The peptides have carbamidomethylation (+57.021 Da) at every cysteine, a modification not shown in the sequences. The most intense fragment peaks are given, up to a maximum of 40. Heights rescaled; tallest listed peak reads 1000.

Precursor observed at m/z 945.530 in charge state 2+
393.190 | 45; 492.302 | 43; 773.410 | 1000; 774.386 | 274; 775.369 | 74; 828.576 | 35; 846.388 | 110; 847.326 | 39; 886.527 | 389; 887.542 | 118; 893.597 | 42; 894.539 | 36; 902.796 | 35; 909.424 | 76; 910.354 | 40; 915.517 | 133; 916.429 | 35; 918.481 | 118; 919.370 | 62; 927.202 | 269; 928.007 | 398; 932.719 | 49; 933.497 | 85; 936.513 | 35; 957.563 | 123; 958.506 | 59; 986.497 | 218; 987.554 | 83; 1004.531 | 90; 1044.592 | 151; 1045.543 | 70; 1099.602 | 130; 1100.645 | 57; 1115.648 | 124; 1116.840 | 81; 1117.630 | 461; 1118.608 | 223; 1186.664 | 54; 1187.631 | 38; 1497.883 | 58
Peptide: YAVVSALAASALPALVM(+15.99)AR
Certainty: good, 90%
PTMs: oxidation on M17 | Calculated mass: 1889.0445 Da | Matched intensity: 54% | Backbone bonds with an ion: 7 of 18 | Source protein: Large ribosomal subunit protein uL4 C-terminal domain-containing protein (CHLRE_09g397697v5, A8J0I0) | Taxon: Chlamydomonas reinhardtii | Order not shown by the fragments: Y1-L7, P13-V16, M17-R19
Identified fragments: y3 393.190 | y7 773.410 | y8 886.527 | y8 13C 887.542 | b10-H2O 915.517 | b10 933.497 | precursor-H2O 2+ 936.513 | y9 957.563 | b11 1004.531 | y10 1044.592 | b12-H2O 1099.602 | y11 1115.648 | b12 1117.630 | y12 1186.664 | b16 1497.883

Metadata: The origin of the sample is Chlamydomonas reinhardtii. Sample conditions: run type: fraction series; strain: UTEX 2337 (cell wall-less); material: whole cells; extract: nuclear extract (CelLytic PN kit); method: size exclusion fractionation (BioSep-SEC-s4000), Orbitrap Fusion; fraction: 14. Digestion of the proteins employed trypsin.